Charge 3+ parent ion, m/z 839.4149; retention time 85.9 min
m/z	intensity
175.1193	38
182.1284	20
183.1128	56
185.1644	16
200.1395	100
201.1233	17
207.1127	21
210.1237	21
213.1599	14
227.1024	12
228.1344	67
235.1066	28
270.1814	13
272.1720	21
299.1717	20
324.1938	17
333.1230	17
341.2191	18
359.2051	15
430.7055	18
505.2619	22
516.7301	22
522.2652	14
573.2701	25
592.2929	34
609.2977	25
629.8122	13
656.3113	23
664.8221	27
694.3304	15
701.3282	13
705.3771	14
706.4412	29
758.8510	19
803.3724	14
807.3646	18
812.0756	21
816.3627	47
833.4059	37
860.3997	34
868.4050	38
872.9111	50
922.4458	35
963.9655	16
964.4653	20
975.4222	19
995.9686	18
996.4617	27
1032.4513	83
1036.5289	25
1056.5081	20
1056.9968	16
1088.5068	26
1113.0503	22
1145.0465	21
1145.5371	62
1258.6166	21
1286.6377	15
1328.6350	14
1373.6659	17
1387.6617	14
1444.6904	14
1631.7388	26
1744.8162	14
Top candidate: QVLGQM[+15.9949]VIDEELLGDGH[+57.0215]SYSPR
How sure: strong, 90%
Monoisotopic mass: 2515.2013 Da; Bond coverage: 19 of 21; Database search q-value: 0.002; Protein match: Proteasome subunit beta type-4 (PSMB4, P28070); Residues whose order the peaks leave open: Q1-V2, G4-Q5
Labelled peaks: 175.1193: y1, 185.1644: VL-CO internal, 200.1395: a2, 210.1237: b2-H2O, 213.1599: VL internal, 228.1344: b2, 270.1814: VLG internal, 272.1720: y2, 299.1717: LGQ internal, 324.1938: b3-NH3, 333.1230: GQM[+15.9949] internal, 341.2191: b3, 359.2051: y3, 430.7055: y7 2+, 516.7301: y9 2+, 522.2652: y4, 573.2701: y10 2+, 609.2977: y5, 629.8122: y11 2+, 656.3113: b6-NH3, 694.3304: y12 2+, 758.8510: y13 2+, 803.3724: y6, 807.3646: y14-H2O 2+, 816.3627: y14 2+, 833.4059: precursor-H2O 3+, 860.3997: y7, 872.9111: y15 2+, 922.4458: y16 2+, 963.9655: y17-CH4SO 2+, 964.4653: y17-CH4SO 2+ M+1, 975.4222: y8, 995.9686: y17 2+, 996.4617: y17 2+ M+1, 1032.4513: y9, 1056.5081: y19-CH4SO 2+, 1088.5068: y19 2+, 1113.0503: y20-CH4SO 2+, 1145.0465: y20 2+, 1145.5371: y10, 1258.6166: b11, 1387.6617: y12, 1631.7388: y14, 1744.8162: y15

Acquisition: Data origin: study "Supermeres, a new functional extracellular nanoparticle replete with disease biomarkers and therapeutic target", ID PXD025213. Taxon: Homo sapiens. Ultracentrifugation and iodixanol gradient isolation, RIPA lysis, SDS-PAGE gel run-in, in-gel trypsin digestion, C18 nanoLC 180 min gradient, Q Exactive Plus data-dependent MS/MS. Digestion protease: trypsin. Instrument used: Q Exactive Plus. Fragmentation used: HCD.